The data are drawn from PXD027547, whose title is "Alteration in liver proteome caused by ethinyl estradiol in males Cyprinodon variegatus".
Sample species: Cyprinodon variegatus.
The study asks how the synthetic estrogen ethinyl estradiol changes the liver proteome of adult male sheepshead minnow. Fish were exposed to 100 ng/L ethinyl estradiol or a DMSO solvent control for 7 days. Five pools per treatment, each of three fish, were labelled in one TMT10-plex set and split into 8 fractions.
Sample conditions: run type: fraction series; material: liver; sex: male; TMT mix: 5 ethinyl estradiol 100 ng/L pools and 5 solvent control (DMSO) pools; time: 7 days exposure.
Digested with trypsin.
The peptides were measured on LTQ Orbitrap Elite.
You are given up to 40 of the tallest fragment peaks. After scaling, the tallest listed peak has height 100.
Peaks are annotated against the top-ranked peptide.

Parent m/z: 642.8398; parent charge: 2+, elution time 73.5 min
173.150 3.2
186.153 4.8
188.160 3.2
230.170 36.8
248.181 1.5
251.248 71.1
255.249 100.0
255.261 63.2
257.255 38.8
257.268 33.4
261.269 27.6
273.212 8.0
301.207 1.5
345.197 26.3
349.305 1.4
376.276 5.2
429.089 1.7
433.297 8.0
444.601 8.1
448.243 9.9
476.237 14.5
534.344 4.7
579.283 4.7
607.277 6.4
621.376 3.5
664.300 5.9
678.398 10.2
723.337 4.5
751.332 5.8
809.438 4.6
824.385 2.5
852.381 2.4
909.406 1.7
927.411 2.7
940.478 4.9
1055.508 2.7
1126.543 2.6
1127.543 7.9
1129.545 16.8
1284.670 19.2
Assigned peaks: {"y1+": 376.276, "y2+": 433.297, "y3+": 534.344, "y4+": 621.376, "y5+": 678.398, "y6+": 809.438, "y7+": 940.478, "b1+": 345.197, "b2+": 476.237, "b3+": 607.277, "b4+": 664.300, "b5+": 751.332, "b6+": 852.381, "b7+": 909.406, "a2+": 448.243, "a3+": 579.283, "a5+": 723.337, "a6+": 824.385, "precursor+": 1284.670, "whole tag": 230.170}
Best match: (tmt)-DMMGSTGK(tmt)
ID confidence: high, 99%
Chemical formula: C47[13C]8H95N11[15N]2O17S2; Monoisotopic mass: 1283.6619 Da; Explained intensity: 31%; Taxon: Cyprinodon variegatus; Observed mass: 1283.665 Da; Residues whose order the peaks leave open: none